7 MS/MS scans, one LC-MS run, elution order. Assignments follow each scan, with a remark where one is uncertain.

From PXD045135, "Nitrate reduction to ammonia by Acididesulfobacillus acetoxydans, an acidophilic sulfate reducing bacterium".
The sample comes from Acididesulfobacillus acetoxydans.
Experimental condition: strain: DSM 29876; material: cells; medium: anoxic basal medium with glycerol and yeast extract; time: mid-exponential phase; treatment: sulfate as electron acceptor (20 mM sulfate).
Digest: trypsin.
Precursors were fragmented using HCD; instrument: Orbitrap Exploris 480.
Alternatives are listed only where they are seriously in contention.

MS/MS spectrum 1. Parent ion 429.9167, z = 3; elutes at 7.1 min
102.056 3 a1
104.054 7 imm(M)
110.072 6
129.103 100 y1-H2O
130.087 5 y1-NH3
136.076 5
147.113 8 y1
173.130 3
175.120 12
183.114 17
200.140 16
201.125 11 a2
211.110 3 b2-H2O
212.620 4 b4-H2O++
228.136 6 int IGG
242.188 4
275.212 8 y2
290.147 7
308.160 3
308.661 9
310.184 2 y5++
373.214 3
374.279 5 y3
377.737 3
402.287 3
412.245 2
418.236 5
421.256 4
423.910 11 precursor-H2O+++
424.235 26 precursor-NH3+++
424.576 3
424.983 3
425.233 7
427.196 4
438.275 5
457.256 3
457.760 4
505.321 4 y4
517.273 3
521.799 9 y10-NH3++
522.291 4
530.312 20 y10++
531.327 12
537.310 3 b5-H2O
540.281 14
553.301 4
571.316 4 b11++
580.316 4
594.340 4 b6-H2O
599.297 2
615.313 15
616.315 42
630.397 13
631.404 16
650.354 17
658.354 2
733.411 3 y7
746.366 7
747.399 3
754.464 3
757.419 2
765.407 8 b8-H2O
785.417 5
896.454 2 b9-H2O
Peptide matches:
* EVGRIGGNMVKK, 99%
Monoisotopic mass: 1286.7129 Da | Protein match: Small, acid-soluble spore proteins, alpha/beta type (DEACI_2341, A0A8S0WP44) | Protein positions: 44-55 | Observed mass: 1286.728 Da

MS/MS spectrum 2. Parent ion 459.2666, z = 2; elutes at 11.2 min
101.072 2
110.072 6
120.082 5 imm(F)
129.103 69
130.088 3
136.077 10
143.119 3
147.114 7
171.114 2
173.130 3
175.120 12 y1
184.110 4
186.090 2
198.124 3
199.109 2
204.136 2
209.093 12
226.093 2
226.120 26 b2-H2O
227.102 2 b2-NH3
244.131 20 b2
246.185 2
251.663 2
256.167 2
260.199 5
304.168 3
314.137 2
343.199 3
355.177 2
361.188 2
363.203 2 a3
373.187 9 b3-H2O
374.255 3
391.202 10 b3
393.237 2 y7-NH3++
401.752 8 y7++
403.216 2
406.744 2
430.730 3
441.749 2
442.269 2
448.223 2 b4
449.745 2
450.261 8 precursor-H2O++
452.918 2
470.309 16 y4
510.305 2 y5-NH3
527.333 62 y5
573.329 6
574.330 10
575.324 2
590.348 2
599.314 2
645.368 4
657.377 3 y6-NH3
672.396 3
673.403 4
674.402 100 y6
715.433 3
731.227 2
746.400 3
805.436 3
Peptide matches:
* DKFGPVVR, 99%
Monoisotopic mass: 916.5131 Da | Protein match: Molybdopterin molybdenumtransferase (DEACI_2566, A0A8S0Y3B0) | Protein positions: 190-197 | Observed mass: 916.519 Da

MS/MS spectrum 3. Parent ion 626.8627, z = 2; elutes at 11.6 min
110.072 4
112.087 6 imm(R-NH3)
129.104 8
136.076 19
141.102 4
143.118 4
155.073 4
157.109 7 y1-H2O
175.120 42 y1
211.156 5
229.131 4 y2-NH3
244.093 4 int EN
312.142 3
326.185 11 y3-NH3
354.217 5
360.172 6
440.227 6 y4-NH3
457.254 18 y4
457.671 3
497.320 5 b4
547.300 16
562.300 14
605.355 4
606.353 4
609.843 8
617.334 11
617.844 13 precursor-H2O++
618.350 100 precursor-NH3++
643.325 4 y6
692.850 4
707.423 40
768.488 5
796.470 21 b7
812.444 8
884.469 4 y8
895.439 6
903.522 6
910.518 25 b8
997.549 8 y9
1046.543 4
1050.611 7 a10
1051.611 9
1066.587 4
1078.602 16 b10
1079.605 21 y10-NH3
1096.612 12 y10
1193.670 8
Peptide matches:
* RVIQLGENPAR, 99%
Monoisotopic mass: 1251.7048 Da | Protein match: Exo-alpha-sialidase (DEACI_2063, A0A8S0Y4R9) | Protein positions: 163-173 | Observed mass: 1251.711 Da

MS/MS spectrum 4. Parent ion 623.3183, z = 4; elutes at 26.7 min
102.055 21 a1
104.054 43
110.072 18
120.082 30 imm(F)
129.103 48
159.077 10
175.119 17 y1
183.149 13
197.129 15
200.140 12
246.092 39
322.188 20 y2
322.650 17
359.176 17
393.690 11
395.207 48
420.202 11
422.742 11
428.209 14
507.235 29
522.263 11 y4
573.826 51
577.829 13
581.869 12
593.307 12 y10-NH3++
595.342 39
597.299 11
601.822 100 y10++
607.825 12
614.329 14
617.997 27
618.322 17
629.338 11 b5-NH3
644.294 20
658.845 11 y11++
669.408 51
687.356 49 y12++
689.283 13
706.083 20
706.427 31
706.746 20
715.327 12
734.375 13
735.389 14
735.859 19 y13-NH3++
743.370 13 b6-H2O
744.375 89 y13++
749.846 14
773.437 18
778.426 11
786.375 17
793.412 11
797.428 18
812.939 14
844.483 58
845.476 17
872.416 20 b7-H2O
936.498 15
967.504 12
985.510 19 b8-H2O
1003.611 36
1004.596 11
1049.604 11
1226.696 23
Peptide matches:
* EQKIFDELNGNPARLNEAEFR, 90%
Monoisotopic mass: 2489.2299 Da | Protein match: 4Fe-4S ferredoxin-type, iron-sulphur binding domain protein (DEACI_4124, A0A8S0X1U4) | Protein positions: 191-211 | Observed mass: 2489.244 Da
Further peaks fit a co-eluting peptide: GLLERIDTSVAAHSGMGR [z=3] - y4 420.202, y5 507.235, y6 644.294, y8 786.375

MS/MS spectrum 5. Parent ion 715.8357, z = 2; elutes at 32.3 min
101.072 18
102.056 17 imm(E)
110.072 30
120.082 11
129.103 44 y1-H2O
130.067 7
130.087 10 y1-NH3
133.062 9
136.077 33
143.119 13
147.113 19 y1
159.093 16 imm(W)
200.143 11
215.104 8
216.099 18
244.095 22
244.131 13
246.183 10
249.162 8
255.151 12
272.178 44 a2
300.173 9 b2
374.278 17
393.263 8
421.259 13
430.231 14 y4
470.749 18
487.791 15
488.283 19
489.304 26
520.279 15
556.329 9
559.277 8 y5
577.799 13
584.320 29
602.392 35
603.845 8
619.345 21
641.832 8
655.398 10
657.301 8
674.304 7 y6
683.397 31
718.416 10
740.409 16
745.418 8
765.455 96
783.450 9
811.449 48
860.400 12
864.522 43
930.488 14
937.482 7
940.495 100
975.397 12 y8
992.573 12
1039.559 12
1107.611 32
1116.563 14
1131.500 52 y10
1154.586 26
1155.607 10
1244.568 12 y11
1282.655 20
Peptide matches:
* WLGVDWDEGPEK, 99%
Monoisotopic mass: 1429.6514 Da | Protein match: Glutamate--tRNA ligase (gltX, A0A8S0XXG8) | Protein positions: 64-75 | Observed mass: 1429.657 Da
Further peaks fit a co-eluting peptide: GLLHYVGAEVDQVYLDKVK [z=3] - y2 246.183, y3 374.278, b4 421.259, y4 489.304, b5 584.320, y5 602.392, b7 740.409, y6 765.455, b8 811.449, y7 864.522, b9 940.495, b10 1039.559, y9 1107.611, b11 1154.586, b12 1282.655

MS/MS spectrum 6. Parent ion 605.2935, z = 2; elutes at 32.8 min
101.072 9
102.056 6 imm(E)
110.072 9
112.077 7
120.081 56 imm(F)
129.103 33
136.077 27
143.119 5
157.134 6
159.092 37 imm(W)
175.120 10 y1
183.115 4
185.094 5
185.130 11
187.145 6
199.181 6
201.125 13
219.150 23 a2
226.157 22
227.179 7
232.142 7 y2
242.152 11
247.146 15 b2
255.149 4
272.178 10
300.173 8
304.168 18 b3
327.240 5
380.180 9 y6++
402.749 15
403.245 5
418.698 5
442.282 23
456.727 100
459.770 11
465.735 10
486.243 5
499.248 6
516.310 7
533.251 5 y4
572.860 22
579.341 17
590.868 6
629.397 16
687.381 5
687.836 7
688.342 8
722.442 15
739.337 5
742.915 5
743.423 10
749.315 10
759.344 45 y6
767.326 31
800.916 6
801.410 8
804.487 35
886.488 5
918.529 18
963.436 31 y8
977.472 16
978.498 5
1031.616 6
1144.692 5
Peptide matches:
* FVGFPEWDGR, 99%
Monoisotopic mass: 1208.5615 Da | Protein match: Periplasmic glycine betaine/choline-binding (Lipo)protein of an ABC-type transport system (Osmoprotectant binding protein) (DEACI_1148, A0A8S0Y2B3) | Protein positions: 182-191 | Observed mass: 1208.572 Da
Further peaks fit a co-eluting peptide: DSGEKSYPIWLLLNPKHPAVR [z=4] - y4 442.282, y5 579.341, b7 767.326, y7 804.487, y8 918.529, y9 1031.616

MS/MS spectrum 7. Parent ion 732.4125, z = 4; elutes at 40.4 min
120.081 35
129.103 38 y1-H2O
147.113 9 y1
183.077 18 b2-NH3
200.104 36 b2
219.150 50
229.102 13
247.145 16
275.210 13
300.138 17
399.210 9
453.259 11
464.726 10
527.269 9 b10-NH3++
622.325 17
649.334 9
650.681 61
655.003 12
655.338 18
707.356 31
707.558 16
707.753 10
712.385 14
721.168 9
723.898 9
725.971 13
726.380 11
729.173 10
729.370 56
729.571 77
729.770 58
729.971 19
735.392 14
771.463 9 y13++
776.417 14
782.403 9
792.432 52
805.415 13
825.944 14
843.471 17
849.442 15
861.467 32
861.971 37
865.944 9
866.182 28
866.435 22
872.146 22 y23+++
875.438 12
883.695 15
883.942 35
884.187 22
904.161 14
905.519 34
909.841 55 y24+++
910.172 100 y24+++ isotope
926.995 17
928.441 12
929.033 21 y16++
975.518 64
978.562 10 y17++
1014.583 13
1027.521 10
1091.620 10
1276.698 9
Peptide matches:
* AQLSDQEKAVSDLQENLRLLTEKLGK, 60%
* something unlisted, 40%
Observed mass: 2925.621 Da
Further peaks fit a co-eluting peptide: VFPMAVQFNASVIGLTMDKK [z=3] - b2 247.145, y2 275.210, y5 622.325, y7 792.432, y8 905.519, y10 1091.620, y12 1276.698